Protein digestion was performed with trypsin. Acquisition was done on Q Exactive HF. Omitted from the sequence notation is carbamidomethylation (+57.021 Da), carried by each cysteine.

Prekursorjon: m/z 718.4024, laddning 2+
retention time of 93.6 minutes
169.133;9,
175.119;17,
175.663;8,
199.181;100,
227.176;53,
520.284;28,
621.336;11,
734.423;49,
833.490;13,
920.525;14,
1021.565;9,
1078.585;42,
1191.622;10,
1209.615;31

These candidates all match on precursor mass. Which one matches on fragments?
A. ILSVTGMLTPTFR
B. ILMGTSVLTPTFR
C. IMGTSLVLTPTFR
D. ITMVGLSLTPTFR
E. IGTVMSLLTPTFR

Candidate B. Ion types: b and y; matched: 6 for A, 10 for B, 5 for C, 4 for D and 4 for E.

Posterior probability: 99%
Fragment ions: 175.119: y1, 199.181: a2, 227.176: b2, 520.284: y4, 621.336: y5, 734.423: y6, 833.490: y7, 920.525: y8, 1021.565: y9, 1078.585: y10, 1191.622: y11-H2O, 1209.615: y11